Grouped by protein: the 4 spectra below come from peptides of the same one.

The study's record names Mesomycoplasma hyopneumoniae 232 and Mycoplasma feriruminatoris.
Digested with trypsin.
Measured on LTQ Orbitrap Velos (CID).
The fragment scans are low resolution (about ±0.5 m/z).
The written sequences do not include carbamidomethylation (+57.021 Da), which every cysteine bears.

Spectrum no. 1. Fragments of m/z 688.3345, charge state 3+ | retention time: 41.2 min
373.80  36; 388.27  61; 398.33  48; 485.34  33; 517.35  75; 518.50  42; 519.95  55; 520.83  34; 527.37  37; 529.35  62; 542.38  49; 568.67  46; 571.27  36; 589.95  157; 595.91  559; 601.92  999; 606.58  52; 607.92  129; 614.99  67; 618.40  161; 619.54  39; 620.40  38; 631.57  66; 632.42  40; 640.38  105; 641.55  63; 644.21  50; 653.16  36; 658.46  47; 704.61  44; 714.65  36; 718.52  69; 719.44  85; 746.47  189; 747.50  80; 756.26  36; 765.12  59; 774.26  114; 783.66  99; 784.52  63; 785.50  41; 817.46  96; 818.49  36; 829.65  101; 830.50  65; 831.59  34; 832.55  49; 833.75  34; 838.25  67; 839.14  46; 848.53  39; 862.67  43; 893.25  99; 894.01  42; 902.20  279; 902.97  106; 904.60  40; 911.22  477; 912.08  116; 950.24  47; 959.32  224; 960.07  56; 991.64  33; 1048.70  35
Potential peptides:
- ELPGTSAQGSSGSSAQTEQIK 0.99
Annotated peaks:
y_3	388.27
y_4	517.35
y_5	618.40
y_5 iso1	619.54
y_13++	640.38
y_6	746.47
y_6 iso1	747.50
y_16++	783.66
y_7	817.46
y_7 iso1	818.49
b_18-H2O++	829.65
y_19-H2O++ or b_19++	902.20
y_8	904.60
y_19++	911.22
b_20++	959.32
y_9	991.64
y_10	1048.70

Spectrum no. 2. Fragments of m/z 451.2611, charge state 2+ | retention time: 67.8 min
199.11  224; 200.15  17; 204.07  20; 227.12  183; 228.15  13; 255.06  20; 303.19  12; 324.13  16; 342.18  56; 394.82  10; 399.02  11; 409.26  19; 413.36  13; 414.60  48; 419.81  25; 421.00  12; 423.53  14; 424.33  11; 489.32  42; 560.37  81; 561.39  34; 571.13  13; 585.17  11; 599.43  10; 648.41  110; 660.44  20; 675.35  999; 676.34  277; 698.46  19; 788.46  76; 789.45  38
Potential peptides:
- LLDAWVGK 0.99
Annotated peaks:
a_2	199.11
b_2	227.12
y_3	303.19
b_3	342.18
y_4	489.32
y_5	560.37
y_5 iso1	561.39
y_6	675.35
y_6 iso1	676.34
y_7	788.46
y_7 iso1	789.45

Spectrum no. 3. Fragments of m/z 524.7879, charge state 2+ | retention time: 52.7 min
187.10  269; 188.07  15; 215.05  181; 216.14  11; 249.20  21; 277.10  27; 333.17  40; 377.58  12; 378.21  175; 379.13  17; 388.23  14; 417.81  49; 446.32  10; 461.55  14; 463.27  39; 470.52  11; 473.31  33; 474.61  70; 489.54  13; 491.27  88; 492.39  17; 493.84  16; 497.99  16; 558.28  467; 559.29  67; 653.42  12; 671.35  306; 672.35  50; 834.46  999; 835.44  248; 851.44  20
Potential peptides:
- TLYLPNEAK 0.99
Annotated peaks:
a_2	187.10
b_2	215.05
b_3	378.21
b_3 iso1	379.13
y_7++	417.81
a_4	463.27
b_4-H2O	473.31
b_4	491.27
b_4 iso1	492.39
y_5	558.28
y_5 iso1	559.29
y_6	671.35
y_6 iso1	672.35
y_7	834.46
y_7 iso1	835.44

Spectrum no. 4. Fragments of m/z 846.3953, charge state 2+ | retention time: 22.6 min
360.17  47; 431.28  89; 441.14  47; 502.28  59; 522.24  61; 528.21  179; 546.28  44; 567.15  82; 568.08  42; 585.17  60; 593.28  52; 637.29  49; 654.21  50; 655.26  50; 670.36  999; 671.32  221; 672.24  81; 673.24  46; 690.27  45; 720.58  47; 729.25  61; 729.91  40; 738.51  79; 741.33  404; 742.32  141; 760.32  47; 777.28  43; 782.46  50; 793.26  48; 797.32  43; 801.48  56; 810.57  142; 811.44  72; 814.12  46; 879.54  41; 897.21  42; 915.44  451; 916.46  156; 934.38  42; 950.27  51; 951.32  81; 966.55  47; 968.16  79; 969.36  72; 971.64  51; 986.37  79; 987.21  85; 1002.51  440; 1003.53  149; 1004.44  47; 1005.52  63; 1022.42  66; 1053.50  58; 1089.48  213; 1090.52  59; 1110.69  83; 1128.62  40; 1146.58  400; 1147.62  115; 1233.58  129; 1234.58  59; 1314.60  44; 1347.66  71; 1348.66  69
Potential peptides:
- ESQNSGSSSSAPAAAAAAK 0.99
Annotated peaks:
y_4	360.17
y_5	431.28
b_4-H2O	441.14
y_6	502.28
b_5-H2O	528.21
b_5	546.28
b_6-H2O	585.17
y_8	670.36
y_8 iso1	671.32
b_7	690.27
y_17++	738.51
y_9	741.33
y_9 iso1	742.32
b_8-NH3	760.32
b_8	777.28
y_11	915.44
y_11 iso1	916.46
b_10-NH3	934.38
b_10	951.32
y_12	1002.51
y_12 iso1	1003.53
b_11	1022.42
y_13	1089.48
y_13 iso1	1090.52
y_14-H2O	1128.62
y_14	1146.58
y_14 iso1	1147.62
y_15	1233.58
y_15 iso1	1234.58
b_15-H2O	1314.60
y_16	1347.66
y_16 iso1	1348.66

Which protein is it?
P146 adhesin like-protein, p97 paralog (p146, Q5ZZM3, Mesomycoplasma hyopneumoniae).

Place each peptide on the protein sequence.
ELPGTSAQGSSGSSAQTEQIK (620-640), LLDAWVGK (759-766), TLYLPNEAK (889-897), ESQNSGSSSSAPAAAAAAK (1296-1314).

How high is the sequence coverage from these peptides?
In residues: 57 of 1317, or 4%.